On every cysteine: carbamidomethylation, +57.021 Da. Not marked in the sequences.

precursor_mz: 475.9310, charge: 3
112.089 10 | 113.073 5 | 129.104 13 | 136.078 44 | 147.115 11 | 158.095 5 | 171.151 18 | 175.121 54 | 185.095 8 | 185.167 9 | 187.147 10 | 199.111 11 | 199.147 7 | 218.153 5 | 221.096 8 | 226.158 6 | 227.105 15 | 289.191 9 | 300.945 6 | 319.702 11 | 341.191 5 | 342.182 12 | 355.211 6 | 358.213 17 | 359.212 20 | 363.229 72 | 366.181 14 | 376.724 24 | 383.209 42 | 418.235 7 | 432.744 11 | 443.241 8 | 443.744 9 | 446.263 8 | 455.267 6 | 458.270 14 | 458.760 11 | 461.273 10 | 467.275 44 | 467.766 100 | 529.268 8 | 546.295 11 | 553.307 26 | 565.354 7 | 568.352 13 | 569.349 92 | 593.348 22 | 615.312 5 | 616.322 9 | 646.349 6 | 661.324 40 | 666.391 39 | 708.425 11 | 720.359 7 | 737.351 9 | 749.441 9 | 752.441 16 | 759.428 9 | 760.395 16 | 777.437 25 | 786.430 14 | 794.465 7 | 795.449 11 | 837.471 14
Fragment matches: 147.115 = y1 +K | 218.153 = y2 +A | 289.191 = y3 +A | 418.235 = y4 +E | 546.295 = y5 +Q | 661.324 = y6 +D | 760.395 = y7 +V | 199.111 = b2 +TP | 553.307 = b5 +KPE | 666.391 = b6 +I | 129.104 = y1-18 | 529.268 = y5-17
Putative IDs:
- TPKPEIVDQEAAK - 0.99
Molecular formula: C62H104N16O22; Error: +14.1 ppm; Cleavages seen: 9 of 12; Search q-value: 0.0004; Protein: Thioesterase (RAK27_02505, A0AAW9JLU3); Taxon: Carnobacterium maltaromaticum; Stretches of unproven order: T1-P2, K3-E5

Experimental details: The sample: material: bacterial cells; medium: meat simulation medium; time: exponential growth phase. Proteolysis: trypsin. Measured on Q Exactive HF-X (HCD).